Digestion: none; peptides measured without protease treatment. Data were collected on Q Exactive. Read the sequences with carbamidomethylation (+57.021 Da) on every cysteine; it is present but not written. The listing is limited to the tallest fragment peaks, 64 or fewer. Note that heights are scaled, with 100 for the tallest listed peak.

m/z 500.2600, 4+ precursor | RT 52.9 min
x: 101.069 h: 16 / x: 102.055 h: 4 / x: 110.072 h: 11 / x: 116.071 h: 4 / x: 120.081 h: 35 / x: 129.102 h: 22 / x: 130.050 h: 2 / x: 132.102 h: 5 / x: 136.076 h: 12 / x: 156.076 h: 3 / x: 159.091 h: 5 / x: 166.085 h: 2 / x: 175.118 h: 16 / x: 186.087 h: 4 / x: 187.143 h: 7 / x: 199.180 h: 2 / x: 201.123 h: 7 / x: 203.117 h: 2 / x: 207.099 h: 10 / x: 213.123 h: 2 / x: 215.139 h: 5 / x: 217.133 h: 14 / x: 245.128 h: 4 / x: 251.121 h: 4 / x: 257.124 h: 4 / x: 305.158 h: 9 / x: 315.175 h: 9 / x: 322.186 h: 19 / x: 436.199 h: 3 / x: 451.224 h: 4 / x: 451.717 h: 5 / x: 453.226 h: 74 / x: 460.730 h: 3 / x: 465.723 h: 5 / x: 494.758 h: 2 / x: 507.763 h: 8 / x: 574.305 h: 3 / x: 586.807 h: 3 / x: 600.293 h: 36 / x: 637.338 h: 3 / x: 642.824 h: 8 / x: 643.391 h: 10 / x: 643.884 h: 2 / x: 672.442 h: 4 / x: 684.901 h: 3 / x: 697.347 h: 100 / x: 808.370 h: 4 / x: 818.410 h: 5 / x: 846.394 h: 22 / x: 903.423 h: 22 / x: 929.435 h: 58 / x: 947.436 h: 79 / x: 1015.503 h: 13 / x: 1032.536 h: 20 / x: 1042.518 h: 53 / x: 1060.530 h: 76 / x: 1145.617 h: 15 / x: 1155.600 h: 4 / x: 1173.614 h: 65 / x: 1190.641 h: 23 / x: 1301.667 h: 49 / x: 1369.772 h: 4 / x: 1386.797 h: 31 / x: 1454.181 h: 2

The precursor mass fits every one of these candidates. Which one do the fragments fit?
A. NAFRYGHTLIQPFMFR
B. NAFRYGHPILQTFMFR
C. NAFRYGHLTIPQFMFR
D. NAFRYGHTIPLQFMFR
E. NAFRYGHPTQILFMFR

Option A.

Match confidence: near certain
Interpreted peaks:
110.07: imm. H
120.08: imm. F
136.08: imm. Y
175.12: y1
186.09: b2
187.14: internal-TL-CO
215.14: internal-TL
245.13: b4(2+)
305.16: a3
322.19: y2
436.20: y3-NH3
453.23: y3
600.29: y4
642.82: b11-NH3(2+)
697.35: y5
808.37: y6-NH3
846.39: b7
929.44: b8-H2O
947.44: b8
1032.54: a9
1042.52: b9-H2O
1060.53: b9
1145.62: a10
1155.60: b10-H2O
1173.61: b10
1301.67: b11